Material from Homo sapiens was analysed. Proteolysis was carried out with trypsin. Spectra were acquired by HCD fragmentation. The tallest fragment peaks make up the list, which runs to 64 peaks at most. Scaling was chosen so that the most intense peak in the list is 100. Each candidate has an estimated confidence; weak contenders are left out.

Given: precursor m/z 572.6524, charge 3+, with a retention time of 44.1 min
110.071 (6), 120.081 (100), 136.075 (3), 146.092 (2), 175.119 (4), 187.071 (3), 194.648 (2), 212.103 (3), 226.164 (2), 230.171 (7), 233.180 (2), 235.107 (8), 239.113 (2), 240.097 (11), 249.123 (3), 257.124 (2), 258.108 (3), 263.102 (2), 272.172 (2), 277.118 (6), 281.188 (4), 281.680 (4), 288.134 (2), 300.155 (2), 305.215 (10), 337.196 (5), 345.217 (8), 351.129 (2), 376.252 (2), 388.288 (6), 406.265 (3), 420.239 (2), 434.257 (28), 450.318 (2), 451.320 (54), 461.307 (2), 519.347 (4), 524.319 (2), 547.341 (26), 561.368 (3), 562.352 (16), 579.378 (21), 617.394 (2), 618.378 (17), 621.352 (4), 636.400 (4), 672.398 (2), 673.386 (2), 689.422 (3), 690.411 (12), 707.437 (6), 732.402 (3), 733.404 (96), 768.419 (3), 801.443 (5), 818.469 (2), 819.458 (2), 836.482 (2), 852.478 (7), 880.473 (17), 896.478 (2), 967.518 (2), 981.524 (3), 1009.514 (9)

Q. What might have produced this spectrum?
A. [+304.2071]-EIADFEQQK[+304.2071] [high]

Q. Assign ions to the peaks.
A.
- 120.081: immonium F
- 187.071: internal-AD
- 226.164: y1^2
- 235.107: internal-DF-CO
- 240.097: internal-EQ-H2O
- 249.123: internal-FE-CO
- 257.124: internal-QQ
- 258.108: internal-EQ
- 263.102: internal-DF
- 277.118: internal-FE
- 281.680: y2-NH3^2
- 300.155: internal-IAD
- 305.215: cleaved tag
- 406.265: a1
- 434.257: b1
- 451.320: y1
- 519.347: a2
- 547.341: b2
- 561.368: y2-H2O
- 562.352: y2-NH3
- 579.378: y2
- 618.378: b3
- 689.422: y3-H2O
- 690.411: y3-NH3
- 707.437: y3
- 733.404: b4
- 818.469: y4-H2O
- 819.458: y4-NH3
- 836.482: y4
- 852.478: a5
- 880.473: b5
- 981.524: a6
- 1009.514: b6

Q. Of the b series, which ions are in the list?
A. b1, b2, b3, b4, b5 and b6.

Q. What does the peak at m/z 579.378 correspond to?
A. The signal at m/z 579.378 is annotated y2: the last 2 residues (QK), charge 1+.